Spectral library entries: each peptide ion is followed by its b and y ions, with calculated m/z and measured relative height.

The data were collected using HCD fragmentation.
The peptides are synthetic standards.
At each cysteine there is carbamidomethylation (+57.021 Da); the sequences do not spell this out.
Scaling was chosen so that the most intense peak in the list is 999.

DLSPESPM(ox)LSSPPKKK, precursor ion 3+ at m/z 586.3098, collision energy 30
147.113 60 y1
229.118 470 b2
275.208 50 y2
299.208 30 y5 2+
316.150 200 b3
342.724 10 y6 2+
386.240 20 y7 2+
500.355 40 y4
516.299 10 y9 2+
564.826 200 y10 2+
597.408 160 y5
608.342 220 y11 2+
672.863 140 y12 2+
684.440 80 y6
721.390 999 y13 2+
764.906 619 y14 2+
771.472 80 y7
884.556 40 y8
1031.592 10 y9
1128.645 60 y10
1215.677 30 y11

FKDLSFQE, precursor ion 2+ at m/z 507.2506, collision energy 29
148.060 999 y1
276.119 400 y2
276.171 290 b2
296.160 10 b5 2+
369.695 130 b6 2+
391.198 250 b3
423.187 120 y3
433.716 150 y7 2+
504.282 350 b4
510.219 60 y4
591.314 689 b5
738.382 769 b6
866.441 539 b7

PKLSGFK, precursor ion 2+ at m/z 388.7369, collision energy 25
147.113 200 y1
226.155 280 b2
294.181 40 y2
339.239 80 b3
340.211 100 y6 2+
351.203 70 y3
426.271 20 b4
438.235 220 y4
483.293 20 b5
551.319 999 y5
630.361 110 b6
679.414 599 y6

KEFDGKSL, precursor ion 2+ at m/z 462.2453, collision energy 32
132.102 550 y1
219.134 999 y2
258.145 250 b2
396.698 350 b7 2+
404.250 350 y4
519.277 250 y5
520.240 400 b4
577.262 450 b5
666.346 750 y6
705.357 800 b6
795.388 550 y7

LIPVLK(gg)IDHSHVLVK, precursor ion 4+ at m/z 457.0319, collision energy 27
147.113 80 y1
227.175 130 b2
246.181 40 y2
341.716 10 y6 2+
359.265 40 y3
410.245 60 y7 2+
458.334 20 y4
467.759 20 y8 2+
468.277 40 y11 3+
501.300 20 y12 3+
524.301 30 y9 2+
533.651 999 y13 3+
595.393 20 y5
645.370 80 y10 2+
682.425 30 y6
701.912 300 y11 2+
751.446 120 y12 2+
819.484 10 y7
934.510 10 y8
1047.595 10 y9

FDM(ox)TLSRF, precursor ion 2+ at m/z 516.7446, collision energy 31
166.086 190 y1
263.103 380 b2
322.187 80 y2
385.697 90 y6 2+
409.219 529 y3
410.138 180 b3
434.205 90 b7 2+
522.303 569 y4
623.351 999 y5
770.387 430 y6
867.403 100 b7
885.413 430 y7

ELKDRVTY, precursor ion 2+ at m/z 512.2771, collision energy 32
182.081 310 y1
243.134 50 b2
283.129 240 y2
321.682 20 b5 2+
371.216 30 b6 2+
391.214 380 y6 2+
421.740 270 b7 2+
447.756 250 y7 2+
486.256 30 b4
538.298 210 y4
642.357 40 b5
653.325 819 y5
741.425 40 b6
781.420 999 y6
842.473 80 b7
894.504 40 y7